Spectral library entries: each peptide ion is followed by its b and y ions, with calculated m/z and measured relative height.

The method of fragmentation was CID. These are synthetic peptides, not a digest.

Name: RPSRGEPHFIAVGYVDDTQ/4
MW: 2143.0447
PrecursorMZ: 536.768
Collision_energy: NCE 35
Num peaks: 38
171.100 5 b_3(2+)
248.124 120 y_2
249.151 17 b_4(2+)
254.161 2 b_2
260.809 4 b_7(3+)
277.662 1 b_5(2+)
306.495 3 b_8(3+)
341.193 1 b_3
342.183 101 b_6(2+)
355.518 112 b_9(3+)
363.151 43 y_3
393.212 372 b_10(3+)
416.891 742 b_11(3+)
449.914 999 b_12(3+)
459.239 78 b_8(2+)
468.921 764 b_13(3+)
478.178 119 y_4
523.276 756 b_14(3+)
556.299 731 b_15(3+)
577.246 67 y_5
589.315 180 b_10(2+)
594.641 368 b_16(3+)
624.833 405 b_11(2+)
630.971 4 y_17(3+)
663.322 6 y_18(3+)
674.368 212 b_12(2+)
683.358 12 b_6
702.878 268 b_13(2+)
731.354 23 y_13(2+)
740.310 55 y_6
780.411 119 b_7
784.410 324 b_14(2+)
797.331 69 y_7
833.944 76 b_15(2+)
896.400 5 y_8
967.437 14 y_9
1064.538 1 b_9
1080.521 2 y_10

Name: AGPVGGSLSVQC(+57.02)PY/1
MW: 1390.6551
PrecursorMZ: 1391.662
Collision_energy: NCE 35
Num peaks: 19
439.165 51 y_3
439.230 51 b_6
526.262 15 b_7
567.223 47 y_4
639.346 78 b_8
666.292 15 y_5
726.378 66 b_9
753.324 107 y_6
825.446 253 b_10
866.408 55 y_7
953.440 443 y_8
953.505 443 b_11
1010.461 52 y_9
1067.483 291 y_10
1113.536 999 b_12
1166.551 11 y_11
1210.589 60 b_13
1263.604 416 y_12
1320.625 25 y_13

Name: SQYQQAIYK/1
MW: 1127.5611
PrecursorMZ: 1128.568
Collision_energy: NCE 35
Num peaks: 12
379.161 204 b_3
423.260 121 y_3
494.297 492 y_4
507.220 94 b_4
622.356 291 y_5
635.278 273 b_5
706.315 999 b_6
750.414 288 y_6
819.400 795 b_7
913.478 645 y_7
982.463 456 b_8
1041.536 18 y_8

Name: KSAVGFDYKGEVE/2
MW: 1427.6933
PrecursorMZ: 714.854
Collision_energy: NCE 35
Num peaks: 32
216.134 22 b_2
247.129 103 y_2
287.171 39 b_3
353.182 4 b_7(2+)
376.171 8 y_3
386.240 222 b_4
420.193 8 y_7(2+)
433.193 33 y_4
443.261 62 b_5
498.761 20 b_9(2+)
522.238 4 y_9(2+)
527.272 36 b_10(2+)
561.288 112 y_5
571.772 11 y_10(2+)
590.330 276 b_6
591.793 327 b_11(2+)
607.290 13 y_11(2+)
641.327 999 b_12(2+)
650.806 144 y_12(2+)
705.357 806 b_7
724.351 390 y_6
839.378 261 y_7
868.420 280 b_8
986.447 147 y_8
996.515 420 b_9
1043.468 587 y_9
1053.536 43 b_10
1142.536 142 y_10
1182.579 184 b_11
1213.573 158 y_11
1281.647 22 b_12
1300.606 304 y_12

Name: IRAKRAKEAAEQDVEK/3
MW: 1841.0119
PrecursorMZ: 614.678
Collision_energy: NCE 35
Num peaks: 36
188.116 1 y_3(2+)
270.192 11 b_2
276.155 32 y_2
313.216 12 b_5(2+)
341.230 5 b_3
348.735 3 b_6(2+)
374.180 1 y_6(2+)
375.224 79 y_3
412.783 44 b_7(2+)
445.217 3 y_8(2+)
469.325 14 b_4
477.304 62 b_8(2+)
490.251 125 y_4
509.738 1 y_9(2+)
512.822 20 b_9(2+)
548.341 48 b_10(2+)
573.786 13 y_10(2+)
609.304 36 y_11(2+)
618.309 2 y_5
625.426 8 b_5
676.891 51 b_12(2+)
687.355 5 y_12(2+)
696.463 7 b_6
734.405 999 b_13(2+)
747.352 8 y_6
751.402 15 y_13(2+)
783.939 369 b_14(2+)
786.921 73 y_14(2+)
818.389 20 y_7
824.558 4 b_7
848.460 810 b_15(2+)
889.426 26 y_8
953.600 2 b_8
1018.469 7 y_9
1146.564 2 y_10
1217.601 3 y_11

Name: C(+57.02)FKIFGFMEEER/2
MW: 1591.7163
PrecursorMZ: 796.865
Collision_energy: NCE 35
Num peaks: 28
304.162 78 y_2
308.106 89 b_2
377.191 15 b_6(2+)
433.204 56 y_3
436.201 114 b_3
449.192 12 y_7(2+)
516.246 24 b_8(2+)
522.726 10 y_8(2+)
549.285 275 b_4
562.247 81 y_4
579.268 38 y_9(2+)
643.316 247 y_10(2+)
645.288 78 b_10(2+)
693.287 120 y_5
696.354 201 b_5
716.850 70 y_11(2+)
753.375 197 b_6
840.356 117 y_6
897.377 440 y_7
900.444 59 b_7
1031.484 42 b_8
1044.446 999 y_8
1157.530 462 y_9
1160.527 29 b_9
1285.625 96 y_10
1289.569 75 b_10
1418.612 69 b_11
1432.693 1 y_11

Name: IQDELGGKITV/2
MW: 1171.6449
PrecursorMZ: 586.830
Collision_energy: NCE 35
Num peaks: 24
219.134 338 y_2
242.150 296 b_2
332.218 74 y_3
344.224 11 y_7(2+)
357.177 188 b_3
421.224 45 b_8(2+)
460.313 76 y_4
466.258 13 y_9(2+)
477.766 193 b_9(2+)
486.219 328 b_4
517.334 210 y_5
528.290 999 b_10(2+)
530.288 183 y_10(2+)
574.356 723 y_6
599.304 195 b_5
656.325 109 b_6
687.440 329 y_7
713.346 95 b_7
816.483 121 y_8
841.441 353 b_8
931.509 901 y_9
954.525 947 b_9
1055.573 135 b_10
1059.568 24 y_10

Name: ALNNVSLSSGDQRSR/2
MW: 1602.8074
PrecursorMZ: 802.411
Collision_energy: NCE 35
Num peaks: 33
262.151 34 y_2
299.171 18 b_3
403.199 6 y_7(2+)
413.214 57 b_4
418.252 18 y_3
446.715 13 y_8(2+)
503.257 27 y_9(2+)
512.283 169 b_5
546.311 999 y_4
546.773 999 y_10(2+)
596.307 44 y_11(2+)
599.315 45 b_6
653.329 35 y_12(2+)
661.338 28 y_5
671.839 9 b_13(2+)
710.350 104 y_13(2+)
712.399 56 b_7
715.355 24 b_14(2+)
718.359 32 y_6
766.892 40 y_14(2+)
805.391 2 y_7
886.463 17 b_9
892.423 50 y_8
943.484 10 b_10
1005.507 26 y_9
1058.511 208 b_11
1092.539 59 y_10
1186.570 5 b_12
1191.608 6 y_11
1305.651 10 y_12
1342.671 32 b_13
1429.703 51 b_14
1532.778 1 y_14